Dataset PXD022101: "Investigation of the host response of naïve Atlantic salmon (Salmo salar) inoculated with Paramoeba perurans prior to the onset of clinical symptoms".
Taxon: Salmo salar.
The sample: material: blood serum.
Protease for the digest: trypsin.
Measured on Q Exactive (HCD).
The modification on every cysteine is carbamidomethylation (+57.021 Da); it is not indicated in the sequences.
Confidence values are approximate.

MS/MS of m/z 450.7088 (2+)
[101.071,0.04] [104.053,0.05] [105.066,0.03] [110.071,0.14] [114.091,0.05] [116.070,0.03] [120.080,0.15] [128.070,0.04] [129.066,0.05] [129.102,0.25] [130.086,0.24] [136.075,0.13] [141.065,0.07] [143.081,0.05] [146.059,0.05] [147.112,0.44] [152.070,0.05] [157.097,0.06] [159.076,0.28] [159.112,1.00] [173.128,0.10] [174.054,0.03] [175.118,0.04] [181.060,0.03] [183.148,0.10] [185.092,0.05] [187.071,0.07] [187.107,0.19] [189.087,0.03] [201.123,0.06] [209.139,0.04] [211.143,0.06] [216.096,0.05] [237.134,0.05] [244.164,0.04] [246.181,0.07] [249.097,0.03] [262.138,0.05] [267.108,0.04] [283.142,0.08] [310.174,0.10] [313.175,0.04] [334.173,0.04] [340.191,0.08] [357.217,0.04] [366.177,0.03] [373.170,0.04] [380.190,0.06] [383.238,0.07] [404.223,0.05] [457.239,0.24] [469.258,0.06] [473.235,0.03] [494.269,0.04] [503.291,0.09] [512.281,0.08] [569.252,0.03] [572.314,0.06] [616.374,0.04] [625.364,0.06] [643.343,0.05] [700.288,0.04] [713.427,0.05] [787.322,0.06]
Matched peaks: 101.071 imm Q, 104.053 imm M, 129.102 y1-H2O, 130.086 y1-NH3, 136.075 imm Y, 147.112 y1, 173.128 a2, 201.123 b2, 262.138 y2, 373.170 y3-NH3, 700.288 y5, 787.322 y6
Best match: LSM[Oxidation]YQDK - very strong
Modified residues: oxidation on M3; Elemental formula: C38H61N9O14S; Precursor error: -3.1 ppm; Share of listed intensity explained: 25%; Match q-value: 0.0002; Protein: Uncharacterized protein isoform X1 (LOC106605344, A0A1S3RWS0); Location: 214-220; Measured neutral mass: 899.403 Da; Residues the ladder does not order: M3-Q5
Further peaks fit a co-eluting peptide: STPLVGTAR (2+, m/z 451.26): 175.118 y1, 189.087 b2, 404.223 y4, 503.291 y5, 616.374 y6, 713.427 y7